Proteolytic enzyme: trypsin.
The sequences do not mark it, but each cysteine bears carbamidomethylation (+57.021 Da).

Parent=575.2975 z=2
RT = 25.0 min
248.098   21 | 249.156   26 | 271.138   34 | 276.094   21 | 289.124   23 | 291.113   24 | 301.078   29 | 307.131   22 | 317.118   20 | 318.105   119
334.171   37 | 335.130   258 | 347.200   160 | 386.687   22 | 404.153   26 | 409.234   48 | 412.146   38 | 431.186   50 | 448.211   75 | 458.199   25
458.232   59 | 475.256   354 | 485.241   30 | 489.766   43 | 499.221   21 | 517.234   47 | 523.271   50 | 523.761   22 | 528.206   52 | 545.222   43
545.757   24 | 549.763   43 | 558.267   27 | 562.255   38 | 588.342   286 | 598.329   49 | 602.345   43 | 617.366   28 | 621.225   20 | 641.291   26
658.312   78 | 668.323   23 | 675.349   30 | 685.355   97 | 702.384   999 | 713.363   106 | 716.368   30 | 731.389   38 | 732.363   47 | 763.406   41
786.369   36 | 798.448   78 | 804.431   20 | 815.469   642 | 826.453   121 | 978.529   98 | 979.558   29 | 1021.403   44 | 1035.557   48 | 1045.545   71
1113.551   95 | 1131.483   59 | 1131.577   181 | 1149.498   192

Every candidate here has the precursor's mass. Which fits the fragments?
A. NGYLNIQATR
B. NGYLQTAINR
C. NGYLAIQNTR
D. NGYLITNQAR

It's A: NGYLNIQATR. How many b and y ions match? 12 for A, 7 for B, 7 for C and 7 for D.

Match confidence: confident
Assignments: {"y6": 702.384, "y7": 815.469, "y4": 475.256, "y5": 588.342, "b3": 335.130, "y3": 347.200, "b3-NH3": 318.105, "y8": 978.529, "y6-NH3": 685.355, "b6-NH3": 658.312, "y7-NH3": 798.448, "b4": 448.211, "y4-NH3": 458.232, "b4-NH3": 431.186, "y9": 1035.557, "y8++": 489.766, "b5-NH3": 545.222, "b5": 562.255, "internal-GYL": 334.171, "b7-NH3": 786.369, "b6": 675.349, "b3-H2O": 317.118}